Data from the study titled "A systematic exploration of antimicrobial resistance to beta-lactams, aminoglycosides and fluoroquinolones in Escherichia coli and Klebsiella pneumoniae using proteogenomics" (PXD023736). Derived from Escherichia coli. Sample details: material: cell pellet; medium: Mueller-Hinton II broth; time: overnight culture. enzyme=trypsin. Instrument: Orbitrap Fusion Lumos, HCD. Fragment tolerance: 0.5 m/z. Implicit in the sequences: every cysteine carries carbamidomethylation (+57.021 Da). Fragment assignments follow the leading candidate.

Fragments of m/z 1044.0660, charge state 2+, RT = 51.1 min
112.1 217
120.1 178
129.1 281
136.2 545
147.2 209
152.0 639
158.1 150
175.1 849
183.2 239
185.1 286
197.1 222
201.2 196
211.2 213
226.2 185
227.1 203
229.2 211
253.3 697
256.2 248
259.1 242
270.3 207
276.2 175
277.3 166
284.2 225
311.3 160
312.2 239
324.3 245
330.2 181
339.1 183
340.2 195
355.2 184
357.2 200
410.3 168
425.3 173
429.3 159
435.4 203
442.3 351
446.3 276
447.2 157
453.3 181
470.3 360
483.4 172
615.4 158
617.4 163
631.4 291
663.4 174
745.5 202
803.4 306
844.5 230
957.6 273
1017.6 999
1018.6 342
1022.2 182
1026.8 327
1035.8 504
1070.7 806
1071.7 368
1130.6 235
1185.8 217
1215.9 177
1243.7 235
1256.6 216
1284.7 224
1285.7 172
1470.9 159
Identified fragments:
mz,ion
175.1,y1
276.2,y2
446.3,y4
631.4,y6
745.5,y7
844.5,y8
957.6,y9
1070.7,y10
1185.8,y11
1284.7,y12
1470.9,y14
270.3,b2
470.3,b4
617.4,b5
803.4,b7
1017.6,b9
1130.6,b10
1243.7,b11
158.1,y1-NH3
259.1,y2-NH3
429.3,y4-NH3
253.3,b2-NH3
324.3,b3-NH3
453.3,b4-NH3
442.3,a4
120.1,immonium F
1018.6,b9 isotope
1071.7,y10 isotope
1285.7,y12 isotope
Peptide candidates:
  IRAEFGEVDILVNNAGITR	firm
Molecular formula: C91H151N27O29 | Calculated mass: 2086.1171 Da | Intensity explained: 53% | Bond coverage: 13 of 18 | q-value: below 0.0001 | From protein: 3-oxoacyl-[acyl-carrier-protein] reductase FabG (fabG, P0AEK2) | Position in protein: 73-91 | Precursor neutral mass: 2086.117 Da | Residues the ladder does not order: I1-R2, A3-E4, G6-E7, N14-A15, G16-I17